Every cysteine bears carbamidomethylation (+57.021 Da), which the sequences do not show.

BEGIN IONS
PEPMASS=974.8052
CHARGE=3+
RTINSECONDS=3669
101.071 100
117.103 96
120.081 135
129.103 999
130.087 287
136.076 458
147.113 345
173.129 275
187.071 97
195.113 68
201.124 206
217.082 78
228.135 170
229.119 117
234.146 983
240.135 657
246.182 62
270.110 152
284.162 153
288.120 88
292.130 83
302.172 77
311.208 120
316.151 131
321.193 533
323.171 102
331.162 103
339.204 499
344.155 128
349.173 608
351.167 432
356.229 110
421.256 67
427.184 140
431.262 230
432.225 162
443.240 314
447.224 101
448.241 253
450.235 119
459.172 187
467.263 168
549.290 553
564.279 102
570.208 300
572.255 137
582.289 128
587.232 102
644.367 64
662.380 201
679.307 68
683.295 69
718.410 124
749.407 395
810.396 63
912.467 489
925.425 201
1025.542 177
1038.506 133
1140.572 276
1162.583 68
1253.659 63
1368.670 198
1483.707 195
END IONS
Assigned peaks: 101.071: Q immonium, 120.081: F immonium, 129.103: y1-H2O+, 130.087: y1-NH3+, 136.076: Y immonium, 147.113: y1+, 173.129: y3++, 187.071: b2+, 246.182: y2+, 270.110: b3-H2O+, 288.120: b3+, 644.367: y6-NH3+, 718.410: y7+, 1368.670: y25++
Candidates:
- GETVQSATDYPYTFTVTDEVGQTSVVK: strong
Elemental formula: C128H196N30O48; Theoretical neutral mass: 2921.3818 Da; Mass error: +4.1 ppm; Protein match: OmpA-like domain-containing protein (HMPREF9195_00885, A0AA87NSX2); Position in protein: 1195-1221

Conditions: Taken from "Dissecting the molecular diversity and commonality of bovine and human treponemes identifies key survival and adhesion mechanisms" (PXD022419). Recorded for this sample: material: cell pellet. Digestion: trypsin. Instrument | Q Exactive.